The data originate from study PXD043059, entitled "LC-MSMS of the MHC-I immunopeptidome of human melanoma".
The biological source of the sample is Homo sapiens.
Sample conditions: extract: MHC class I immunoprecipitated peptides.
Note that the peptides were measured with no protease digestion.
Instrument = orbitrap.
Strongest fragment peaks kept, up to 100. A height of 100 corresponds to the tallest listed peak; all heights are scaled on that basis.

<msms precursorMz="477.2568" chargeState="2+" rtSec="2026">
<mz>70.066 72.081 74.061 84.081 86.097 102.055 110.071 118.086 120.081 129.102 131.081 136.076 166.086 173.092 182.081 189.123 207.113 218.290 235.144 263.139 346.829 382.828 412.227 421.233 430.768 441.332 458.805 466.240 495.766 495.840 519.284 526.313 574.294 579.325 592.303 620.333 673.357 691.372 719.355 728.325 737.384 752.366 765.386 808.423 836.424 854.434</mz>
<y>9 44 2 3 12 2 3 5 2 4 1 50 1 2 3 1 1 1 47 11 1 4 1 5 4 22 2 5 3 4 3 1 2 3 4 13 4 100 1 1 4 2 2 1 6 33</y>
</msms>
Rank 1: VYATRSSAV
Reliability: 99%
Other candidates: none
Modified residues: none
Elemental formula: C41H68N12O14
Precursor mass error: +1.3 ppm
Share of listed intensity explained: 75%
Backbone bonds with an ion: 6 of 8
Protein: Vimentin (VIM, P08670)
Residues: 60-68
Protein's organism: Homo sapiens
Precursor neutral mass: 952.499 Da
Order taken from the database: R5-S7
Ions assigned: 691.372 -> y7, 136.076 -> imm. Y, 235.144 -> a2, 72.081 -> imm. V, 854.434 -> y8, 620.333 -> y6, 263.139 -> b2, 836.424 -> b8, 118.086 -> y1, 673.357 -> y7-H2O, 519.284 -> y5, 574.294 -> b5-NH3, 173.092 -> AT internal, 765.386 -> b7, 74.061 -> imm. T, 189.123 -> y2